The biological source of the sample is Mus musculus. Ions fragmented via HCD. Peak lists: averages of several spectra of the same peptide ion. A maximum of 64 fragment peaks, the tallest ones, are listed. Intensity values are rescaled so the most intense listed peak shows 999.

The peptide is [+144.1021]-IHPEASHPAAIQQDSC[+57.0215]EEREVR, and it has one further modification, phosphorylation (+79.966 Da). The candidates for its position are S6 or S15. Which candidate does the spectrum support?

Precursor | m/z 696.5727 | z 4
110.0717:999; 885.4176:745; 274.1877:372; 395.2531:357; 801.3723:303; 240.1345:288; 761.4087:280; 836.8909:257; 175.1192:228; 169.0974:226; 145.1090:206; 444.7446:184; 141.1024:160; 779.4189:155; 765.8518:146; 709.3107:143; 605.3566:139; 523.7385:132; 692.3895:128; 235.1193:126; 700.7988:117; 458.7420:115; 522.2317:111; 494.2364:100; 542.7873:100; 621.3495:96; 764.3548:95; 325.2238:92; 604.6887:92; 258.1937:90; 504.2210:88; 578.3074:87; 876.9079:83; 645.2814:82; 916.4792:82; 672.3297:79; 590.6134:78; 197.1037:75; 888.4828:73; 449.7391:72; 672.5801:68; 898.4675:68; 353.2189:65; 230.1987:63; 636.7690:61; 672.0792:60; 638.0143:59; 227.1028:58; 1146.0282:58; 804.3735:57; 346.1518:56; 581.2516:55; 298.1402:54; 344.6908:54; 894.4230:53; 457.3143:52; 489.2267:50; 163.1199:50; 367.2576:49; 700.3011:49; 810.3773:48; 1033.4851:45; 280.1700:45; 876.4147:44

The peptide is [+144.1021]-IHPEASHPAAIQQDS[+79.9663]C[+57.0215]EEREVR, with the modification on S15. There is a fit between b7++ at 458.7420, b9++ at 542.7873 and b6 at 779.4189 and S15, and none between b7++ at 458.7420, b9++ at 542.7873 and b6 at 779.4189 and S6.

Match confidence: very strong
What each peak is: imm. H = 110.0717, internal PA-CO = 141.1024, whole tag = 145.1090, internal PA = 169.0974, y1 = 175.1192, internal PE = 227.1028, a1 = 230.1987, internal HP = 235.1193, internal PAA = 240.1345, b1 = 258.1937, y2 = 274.1877, y4++ = 280.1700, internal PEA = 298.1402, y5++ = 344.6908, internal PAAI = 353.2189, a2 = 367.2576, b2 = 395.2531, b7-H2O++ = 449.7391, b7++ = 458.7420, y7++ = 489.2267, internal PEASH = 522.2317, y8-H3PO4++ = 523.7385, b9++ = 542.7873, b10++ = 578.3074, y9-H3PO4++ = 581.2516, b4 = 621.3495, y10-H3PO4++ = 645.2814, precursor-H3PO4++++ = 672.0792, precursor-H3PO4++++ isotope = 672.3297, precursor-H3PO4++++ 2nd isotope = 672.5801, b5 = 692.3895, y11-H3PO4++ = 709.3107, b6-H2O = 761.4087, y12-H3PO4++ = 765.8518, b6 = 779.4189, y13-H3PO4++ = 801.3723, y14-H3PO4++ = 836.8909, y15-H3PO4++ = 885.4176, a7 = 888.4828, b7-H2O = 898.4675, b7 = 916.4792, y20-H3PO4++ = 1146.0282